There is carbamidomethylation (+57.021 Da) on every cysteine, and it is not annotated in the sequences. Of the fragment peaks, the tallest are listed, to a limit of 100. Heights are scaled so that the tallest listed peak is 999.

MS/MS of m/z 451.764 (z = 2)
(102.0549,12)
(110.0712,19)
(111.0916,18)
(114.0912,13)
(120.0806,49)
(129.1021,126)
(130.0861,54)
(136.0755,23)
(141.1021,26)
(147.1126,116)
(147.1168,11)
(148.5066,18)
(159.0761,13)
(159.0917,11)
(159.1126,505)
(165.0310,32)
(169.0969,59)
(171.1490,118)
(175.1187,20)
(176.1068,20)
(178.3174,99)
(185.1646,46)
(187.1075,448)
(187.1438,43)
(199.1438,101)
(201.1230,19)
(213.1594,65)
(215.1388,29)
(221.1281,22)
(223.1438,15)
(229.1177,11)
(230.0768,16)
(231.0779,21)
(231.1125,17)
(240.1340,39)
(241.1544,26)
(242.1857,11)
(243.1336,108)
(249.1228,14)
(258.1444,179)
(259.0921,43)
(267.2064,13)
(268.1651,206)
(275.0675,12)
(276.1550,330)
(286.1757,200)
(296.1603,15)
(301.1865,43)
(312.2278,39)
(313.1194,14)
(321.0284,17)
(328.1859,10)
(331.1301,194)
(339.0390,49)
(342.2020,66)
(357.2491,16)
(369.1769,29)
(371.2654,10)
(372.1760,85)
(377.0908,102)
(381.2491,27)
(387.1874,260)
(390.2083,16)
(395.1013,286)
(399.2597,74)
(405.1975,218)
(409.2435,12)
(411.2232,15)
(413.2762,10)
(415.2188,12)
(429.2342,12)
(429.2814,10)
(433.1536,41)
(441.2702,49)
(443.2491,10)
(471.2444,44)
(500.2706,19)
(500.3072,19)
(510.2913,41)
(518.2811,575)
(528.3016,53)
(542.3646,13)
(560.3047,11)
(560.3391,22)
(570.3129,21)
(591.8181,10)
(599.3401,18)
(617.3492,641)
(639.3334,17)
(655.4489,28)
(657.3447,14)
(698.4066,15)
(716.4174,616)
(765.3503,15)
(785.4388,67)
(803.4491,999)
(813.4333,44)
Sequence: VSVVIEEK, probability 50% / VSVVLEEK, probability 50%
These differ only by I and L, which have the same mass.
Peaks accounted for for the leading candidate: 147.11 y1 | 276.16 y2 | 405.20 y3 | 518.28 y4 | 617.35 y5 | 716.42 y6 | 803.45 y7 | 187.11 b2 | 286.18 b3 | 129.10 y1-H2O | 130.09 y1-NH3 | 258.14 y2-H2O | 387.19 y3-H2O | 500.27 y4-H2O | 599.34 y5-H2O | 698.41 y6-H2O | 785.44 y7-H2O | 169.10 b2-H2O | 268.17 b3-H2O | 159.11 a2 | 443.25 precursor-NH3++ | 171.15 VV-CO internal | 185.16 VI-CO internal | 199.14 VV internal | 213.16 VI internal | 215.14 IE-CO internal | 243.13 IE internal | 259.09 EE internal | 312.23 VVI internal | 342.20 VIE internal | 372.18 IEE internal | 399.26 SVVI internal | 441.27 VVIE internal | 471.24 VIEE internal | 102.05 imm. E

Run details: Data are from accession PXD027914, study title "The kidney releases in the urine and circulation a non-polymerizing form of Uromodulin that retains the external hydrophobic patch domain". The peptides result from digestion with trypsin. Precursor fragmentation: HCD.